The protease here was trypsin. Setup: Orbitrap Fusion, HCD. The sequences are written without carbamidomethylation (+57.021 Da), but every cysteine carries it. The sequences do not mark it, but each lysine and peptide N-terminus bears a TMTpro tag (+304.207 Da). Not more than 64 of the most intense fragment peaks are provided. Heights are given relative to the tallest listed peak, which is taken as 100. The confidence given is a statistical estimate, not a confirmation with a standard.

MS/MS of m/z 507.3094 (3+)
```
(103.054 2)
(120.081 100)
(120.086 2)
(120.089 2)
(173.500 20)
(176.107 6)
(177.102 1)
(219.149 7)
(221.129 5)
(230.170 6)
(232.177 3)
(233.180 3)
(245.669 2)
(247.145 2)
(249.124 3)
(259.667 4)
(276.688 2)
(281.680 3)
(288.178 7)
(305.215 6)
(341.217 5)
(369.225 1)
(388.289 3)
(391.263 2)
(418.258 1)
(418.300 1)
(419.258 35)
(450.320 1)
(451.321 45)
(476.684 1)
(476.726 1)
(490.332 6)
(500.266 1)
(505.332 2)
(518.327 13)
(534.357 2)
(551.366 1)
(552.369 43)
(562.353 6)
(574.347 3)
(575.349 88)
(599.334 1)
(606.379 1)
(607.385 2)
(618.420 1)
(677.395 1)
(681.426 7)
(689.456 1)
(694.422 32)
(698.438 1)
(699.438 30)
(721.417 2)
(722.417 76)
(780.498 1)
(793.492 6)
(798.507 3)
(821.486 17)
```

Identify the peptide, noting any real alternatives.
1. NVGFVFTK - 99%

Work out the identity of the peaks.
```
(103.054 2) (unassigned)
(120.081 100) (Imm-F)
(120.086 2) (unassigned)
(120.089 2) (unassigned)
(173.500 20) (unassigned)
(176.107 6) (unassigned)
(177.102 1) (unassigned)
(219.149 7) (int(FV-CO))
(221.129 5) (int(FT-CO))
(230.170 6) (unassigned)
(232.177 3) (unassigned)
(233.180 3) (unassigned)
(245.669 2) (unassigned)
(247.145 2) (int(FV))
(249.124 3) (int(FT))
(259.667 4) (unassigned)
(276.688 2) (y2++)
(281.680 3) (unassigned)
(288.178 7) (unassigned)
(305.215 6) (whole tag)
(341.217 5) (y3-H2O++)
(369.225 1) (unassigned)
(388.289 3) (unassigned)
(391.263 2) (a1)
(418.258 1) (unassigned)
(418.300 1) (unassigned)
(419.258 35) (b1)
(450.320 1) (unassigned)
(451.321 45) (y1)
(476.684 1) (unassigned)
(476.726 1) (unassigned)
(490.332 6) (a2)
(500.266 1) (unassigned)
(505.332 2) (unassigned)
(518.327 13) (b2)
(534.357 2) (y2-H2O)
(551.366 1) (unassigned)
(552.369 43) (y2)
(562.353 6) (unassigned)
(574.347 3) (unassigned)
(575.349 88) (b3)
(599.334 1) (unassigned)
(606.379 1) (unassigned)
(607.385 2) (unassigned)
(618.420 1) (unassigned)
(677.395 1) (unassigned)
(681.426 7) (y3-H2O)
(689.456 1) (unassigned)
(694.422 32) (a4)
(698.438 1) (unassigned)
(699.438 30) (y3)
(721.417 2) (unassigned)
(722.417 76) (b4)
(780.498 1) (y4-H2O)
(793.492 6) (a5)
(798.507 3) (y4)
(821.486 17) (b5)
```

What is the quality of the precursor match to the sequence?
Theoretical m/z = 507.3091, thus error = +0.5 ppm.